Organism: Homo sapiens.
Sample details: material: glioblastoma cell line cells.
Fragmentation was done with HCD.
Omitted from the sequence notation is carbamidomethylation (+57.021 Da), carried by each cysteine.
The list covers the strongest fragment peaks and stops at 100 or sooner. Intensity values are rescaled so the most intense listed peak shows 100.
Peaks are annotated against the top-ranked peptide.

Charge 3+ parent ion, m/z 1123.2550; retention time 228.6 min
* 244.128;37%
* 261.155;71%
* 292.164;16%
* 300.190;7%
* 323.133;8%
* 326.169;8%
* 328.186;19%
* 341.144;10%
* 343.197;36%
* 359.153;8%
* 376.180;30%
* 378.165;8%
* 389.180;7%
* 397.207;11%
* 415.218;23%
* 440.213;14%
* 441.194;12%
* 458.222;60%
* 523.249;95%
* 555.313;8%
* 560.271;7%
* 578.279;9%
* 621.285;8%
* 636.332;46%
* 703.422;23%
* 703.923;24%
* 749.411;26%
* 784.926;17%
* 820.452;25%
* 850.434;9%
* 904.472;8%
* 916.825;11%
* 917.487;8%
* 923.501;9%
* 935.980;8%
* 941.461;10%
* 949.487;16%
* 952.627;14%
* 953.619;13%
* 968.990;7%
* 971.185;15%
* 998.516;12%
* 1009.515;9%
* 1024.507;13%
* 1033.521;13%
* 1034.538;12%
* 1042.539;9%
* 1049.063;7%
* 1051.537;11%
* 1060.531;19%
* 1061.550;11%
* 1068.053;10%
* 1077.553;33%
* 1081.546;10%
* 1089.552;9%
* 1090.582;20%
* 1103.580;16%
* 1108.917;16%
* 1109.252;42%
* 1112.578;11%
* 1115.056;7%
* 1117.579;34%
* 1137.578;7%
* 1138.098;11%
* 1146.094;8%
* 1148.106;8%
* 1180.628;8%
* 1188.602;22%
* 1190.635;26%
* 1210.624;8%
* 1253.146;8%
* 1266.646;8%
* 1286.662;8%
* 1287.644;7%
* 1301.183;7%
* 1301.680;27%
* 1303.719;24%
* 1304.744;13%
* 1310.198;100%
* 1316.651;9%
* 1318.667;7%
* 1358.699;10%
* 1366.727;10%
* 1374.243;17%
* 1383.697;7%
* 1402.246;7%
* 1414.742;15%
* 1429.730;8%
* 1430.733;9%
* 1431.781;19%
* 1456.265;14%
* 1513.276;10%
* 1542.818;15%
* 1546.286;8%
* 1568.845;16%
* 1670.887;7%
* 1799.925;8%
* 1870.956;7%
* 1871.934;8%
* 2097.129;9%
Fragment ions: 261.155 [y2] | 376.180 [y3] | 523.249 [y4] | 636.332 [y5] | 749.411 [y6] | 820.452 [y7] | 949.487 [y8] | 1077.553 [y9] | 1190.635 [y10] | 1303.719 [y11] | 1431.781 [y12] | 1568.845 [y13] | 784.926 [y13^2] | 1090.582 [y18^2] | 1148.106 [y19^2] | 1374.243 [y23^2] | 1513.276 [y25^2] | 244.128 [b2] | 343.197 [b3] | 458.222 [b4] | 621.285 [b5] | 1188.602 [b10] | 1301.680 [b11] | 1414.742 [b12] | 1799.925 [b15] | 968.990 [b16^2] | 1089.552 [b18^2] | 1146.094 [b19^2] | 1366.727 [b23^2] | 359.153 [y3-NH3] | 1060.531 [y9-NH3] | 904.472 [y15-NH3^2] | 1253.146 [y21-NH3^2] | 440.213 [b4-H2O] | 1024.507 [b17-NH3^2] | 1137.578 [b19-NH3^2] | 1301.183 [b22-H2O^2] | 1117.579 [precursor-NH3^3] | 292.164 [internal YK] | 328.186 [internal IVD] | 378.165 [internal VDY]
Suggested sequence: (+43.01)-SIVDYKPNLDLLEQQHQLIQEALIFDNK
Confidence: 99%
Modified residues: carbamylation on the N-terminus | Protein: Alpha-actinin-4 (ACTN4, O43707) | Precursor neutral mass: 3366.743 Da | Stretches of unproven order: S1-I2, K6-L9, E13-Q15, N27-K28